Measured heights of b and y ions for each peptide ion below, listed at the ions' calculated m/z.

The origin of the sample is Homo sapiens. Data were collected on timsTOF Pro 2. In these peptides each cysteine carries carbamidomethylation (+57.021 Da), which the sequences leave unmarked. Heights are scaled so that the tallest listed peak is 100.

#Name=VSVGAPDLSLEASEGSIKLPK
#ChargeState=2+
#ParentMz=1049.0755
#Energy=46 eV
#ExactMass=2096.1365
# m/z	int	label
244.166	91	y2+
343.198	45	b4+
485.345	100	y4+
598.429	53	y5+
626.314	100	b7+
685.461	74	y6+
739.398	85	b8+
742.482	64	y7+
826.430	43	b9+
958.557	57	y9+
1029.594	26	y10+
1068.557	49	b11+
1158.636	19	y11+
1271.721	70	y12+
1358.753	47	y13+
1683.916	64	y16+
//

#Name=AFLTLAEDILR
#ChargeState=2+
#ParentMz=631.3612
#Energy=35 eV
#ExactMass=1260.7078
# m/z	int	label
219.113	10	b2+
288.203	9	y2+
332.197	10	b3+
401.287	34	y3+
433.245	12	b4+
516.314	18	y4+
546.329	6	b5+
617.366	9	b6+
645.357	66	y5+
716.394	100	y6+
829.478	62	y7+
930.525	52	y8+
1043.609	40	y9+
1190.678	4	y10+
//

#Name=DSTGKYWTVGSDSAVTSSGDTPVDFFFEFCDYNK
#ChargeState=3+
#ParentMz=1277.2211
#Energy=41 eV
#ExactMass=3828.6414
# m/z	int	label
539.246	25	y4+
652.294	25	b6+
699.277	34	y5+
777.857	59	b15++
838.373	30	b7+
846.345	29	y6+
864.374	27	y13++
939.421	12	b8+
972.411	46	y15++
975.388	58	y7+
1000.922	66	y16++
1001.437	25	b20++
1038.489	71	b9+
1044.438	11	y17++
1051.961	29	b21++
1087.954	100	y18++
1095.510	12	b10+
1122.456	62	y8+
1138.478	37	y19++
1150.022	45	b23++
1182.543	41	b11+
1207.535	11	b24++
1223.531	29	y21++
1267.047	51	y22++
1269.525	12	y9+
1281.069	61	b25++
1354.604	54	b26++
1396.587	24	y25++
1428.138	12	b27++
1446.121	51	y26++
1455.639	29	b14+
1492.659	40	b28++
1496.645	29	y27++
1531.620	48	y11+
1554.707	52	b15+
1566.193	24	b29++
1630.688	22	y12+
1655.755	12	b16+
1671.216	12	y29++
//

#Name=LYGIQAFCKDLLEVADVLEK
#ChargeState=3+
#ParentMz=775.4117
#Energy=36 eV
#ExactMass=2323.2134
# m/z	int	label
277.155	100	b2+
334.176	57	b3+
389.239	16	y3+
488.308	71	y4+
598.792	67	b10++
674.372	59	y6+
773.440	38	y7+
875.458	30	y15++
902.483	71	y8+
939.487	14	y16++
1015.567	30	y9+
1024.540	57	y18++
1025.040	85	b18++
1106.072	43	y19++
1128.651	94	y10+
1371.773	55	y12+
//

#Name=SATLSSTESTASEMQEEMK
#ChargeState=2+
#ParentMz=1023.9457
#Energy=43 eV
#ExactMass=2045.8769
# m/z	int	label
260.124	33	b3+
373.208	43	b4+
407.196	16	y3+
460.240	80	b5+
536.238	71	y4+
547.272	64	b6+
648.320	30	b7+
664.297	83	y5+
777.362	74	b8+
795.338	80	y6+
864.395	17	b9+
924.380	100	y7+
965.442	32	b10+
1011.412	100	y8+
1082.449	14	y9+
1183.497	14	y10+
1270.529	65	y11+
1399.572	77	y12+
1500.619	59	y13+
1587.651	68	y14+
//

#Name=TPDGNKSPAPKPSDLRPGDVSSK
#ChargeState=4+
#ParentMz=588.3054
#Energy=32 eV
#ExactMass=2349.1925
# m/z	int	label
234.145	43	y2+
321.177	36	y3+
420.245	31	y4+
479.769	100	y9++
485.199	40	b5+
537.283	35	y10++
580.799	44	y11++
629.325	56	y12++
689.346	19	y7+
693.373	22	y13++
696.841	17	b14++
700.326	13	b7+
741.899	49	y14++
777.418	34	y15++
825.944	22	y16++
831.434	23	b16++
845.448	25	y8+
868.416	27	b9+
869.460	23	y17++
908.471	22	b18++
958.532	21	y9+
1073.559	21	y10+
1160.591	14	y11+
1257.643	6	y12+
1482.791	8	y14+
//

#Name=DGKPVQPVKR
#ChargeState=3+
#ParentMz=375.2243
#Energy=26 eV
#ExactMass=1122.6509
# m/z	int	label
301.151	20	b3+
303.214	36	y2+
402.282	16	y3+
497.272	43	b5+
499.335	56	y4+
625.330	36	b6+
627.394	64	y5+
726.462	100	y6+
823.515	100	y7+
//

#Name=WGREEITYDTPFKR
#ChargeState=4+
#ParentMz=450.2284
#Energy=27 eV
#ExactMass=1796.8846
# m/z	int	label
225.645	66	y3++
265.130	40	b4++
274.171	20	y4++
303.214	20	y2+
324.695	78	y5++
450.282	100	y3+
463.740	23	y7++
529.252	31	b4+
547.335	74	y4+
570.806	8	y9++
648.383	61	y5+
658.294	17	b5+
763.410	22	y6+
771.378	10	b6+
872.426	37	b7+
926.473	19	y7+
1027.521	18	y8+
1150.516	16	b9+
//

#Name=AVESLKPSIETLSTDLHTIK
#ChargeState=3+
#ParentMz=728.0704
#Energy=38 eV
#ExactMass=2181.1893
# m/z	int	label
260.197	43	y2+
300.155	41	b3+
361.245	49	y3+
387.187	100	b4+
414.235	58	y7++
457.751	18	y8++
498.303	69	y4+
500.271	32	b5+
514.293	64	y9++
527.793	47	b10++
564.817	16	y10++
578.316	11	b11++
611.388	44	y5+
628.366	13	b6+
629.338	27	y11++
634.858	13	b12++
725.419	47	b7+
726.414	52	y6+
729.396	66	y13++
777.922	61	y14++
786.412	11	b15++
812.451	54	b8+
827.462	54	y7+
841.970	48	y15++
914.494	52	y8+
1027.578	43	y9+
1054.578	44	b10+
1128.626	12	y10+
1155.626	22	b11+
1257.668	44	y11+
1457.785	22	y13+
1554.837	11	y14+
//

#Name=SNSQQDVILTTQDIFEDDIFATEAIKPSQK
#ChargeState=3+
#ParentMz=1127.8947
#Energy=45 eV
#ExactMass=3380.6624
# m/z	int	label
610.338	100	y11++
660.258	41	b6+
771.472	36	y7+
1086.543	36	b10+
1199.095	37	y21++
1219.668	16	y11+
1255.637	33	y22++
1312.179	79	y23++
//

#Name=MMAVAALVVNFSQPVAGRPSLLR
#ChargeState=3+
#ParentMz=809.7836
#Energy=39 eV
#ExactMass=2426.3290
# m/z	int	label
263.088	22	b2+
334.125	54	b3+
401.287	55	y3+
433.194	10	b4+
504.231	49	b5+
533.330	100	y10++
575.268	11	b6+
688.352	19	b7+
771.431	58	y14++
820.965	79	y15++
870.499	43	y16++
927.041	25	y17++
962.560	63	y18++
998.079	49	y19++
1083.131	32	y21++
1148.651	58	y22++
//